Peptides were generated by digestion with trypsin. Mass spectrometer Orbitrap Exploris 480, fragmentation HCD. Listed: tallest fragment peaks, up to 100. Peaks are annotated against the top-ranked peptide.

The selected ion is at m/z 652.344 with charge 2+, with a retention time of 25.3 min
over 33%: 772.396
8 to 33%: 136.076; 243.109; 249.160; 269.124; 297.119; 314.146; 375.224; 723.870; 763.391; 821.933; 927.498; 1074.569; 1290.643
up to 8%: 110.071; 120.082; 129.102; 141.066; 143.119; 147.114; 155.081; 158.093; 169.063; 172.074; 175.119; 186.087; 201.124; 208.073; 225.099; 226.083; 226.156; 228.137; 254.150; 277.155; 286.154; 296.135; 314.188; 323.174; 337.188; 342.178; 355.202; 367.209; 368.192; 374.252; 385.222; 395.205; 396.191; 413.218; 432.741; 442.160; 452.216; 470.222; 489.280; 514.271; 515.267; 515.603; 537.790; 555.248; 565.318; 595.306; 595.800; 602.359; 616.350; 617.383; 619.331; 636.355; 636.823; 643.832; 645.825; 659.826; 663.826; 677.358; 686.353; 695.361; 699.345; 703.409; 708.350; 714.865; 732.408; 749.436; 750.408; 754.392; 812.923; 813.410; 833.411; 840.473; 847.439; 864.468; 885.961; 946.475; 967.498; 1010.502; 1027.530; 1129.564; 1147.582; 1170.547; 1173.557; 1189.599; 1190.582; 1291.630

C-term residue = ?
It is arginine (R).

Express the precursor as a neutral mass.
Neutral mass = 2 × (m/z − 1.00728) = 1302.673 Da.

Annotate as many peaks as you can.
{"y1+": 175.119, "y4+": 565.318, "y5+": 636.355, "y6+": 749.436, "y6++": 375.224, "y7+": 864.468, "y7++": 432.741, "y8+": 1027.530, "y8++": 514.271, "y9+": 1190.582, "y9++": 595.800, "b2+": 277.155, "b4+": 555.248, "b9+": 1129.564, "y1-NH3+": 158.093, "y2-NH3+": 314.188, "y5-NH3+": 619.331, "y6-NH3+": 732.408, "y7-NH3+": 847.439, "y8-NH3+": 1010.502, "y9-NH3+": 1173.557, "a2+": 249.160, "precursor-NH3++": 643.832, "internal YYD": 442.160, "immonium Y": 136.076}

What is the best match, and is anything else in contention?
IYYDLAAYRR
Conf.: 99%
Next best: none
Looks chimeric with: ANGAVPGVTDFSHTLDRAK [z=3] - y1+ 147.114, b2+ 186.087, b3+ 243.109, b4+ 314.146, y3+ 374.252, y4+ 489.280, y5+ 602.359, y6+ 703.409, y7+ 840.473, y8+ 927.498, y9+ 1074.569, y10+ 1189.599, y11+ 1290.643